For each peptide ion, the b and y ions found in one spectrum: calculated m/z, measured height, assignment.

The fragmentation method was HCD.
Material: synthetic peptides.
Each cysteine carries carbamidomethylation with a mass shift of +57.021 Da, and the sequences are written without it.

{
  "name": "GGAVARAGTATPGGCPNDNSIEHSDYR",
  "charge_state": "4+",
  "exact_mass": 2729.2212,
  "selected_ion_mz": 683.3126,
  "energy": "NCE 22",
  "peaks": [[115.050, 1, "b2"], [175.119, 1, "y1"], [186.087, 2, "b3"], [285.156, 2, "b4"], [338.182, 8, "y2"], [356.193, 1, "b5"], [371.204, 1, "b9++"], [406.722, 7, "b10++"], [457.246, 22, "b11++"], [482.880, 3, "y12+++"], [505.773, 1, "b12++"], [512.294, 2, "b6"], [534.283, 1, "b13++"], [536.223, 1, "y13+++"], [540.241, 1, "y4"], [560.755, 1, "y9++"], [562.794, 1, "b14++"], [583.331, 1, "b7"], [606.588, 100, "y16+++"], [618.268, 1, "y10++"], [640.271, 9, "y17+++"], [642.809, 3, "b15++"], [675.289, 2, "y11++"], [677.300, 2, "y5"], [723.816, 14, "y12++"], [741.400, 1, "b9"], [792.352, 2, "y22+++"], [803.831, 2, "y13++"], [806.343, 1, "y6"], [812.437, 10, "b10"], [816.032, 4, "y23+++"], [832.342, 4, "y14++"], [849.054, 1, "y24+++"], [860.853, 8, "y15++"], [872.733, 1, "y25+++"], [909.379, 61, "y16++"], [913.485, 31, "b11"], [959.903, 2, "y17++"], [995.421, 1, "y18++"], [1120.502, 1, "y9"], [1124.581, 1, "b14"], [1284.611, 1, "b15"]]
}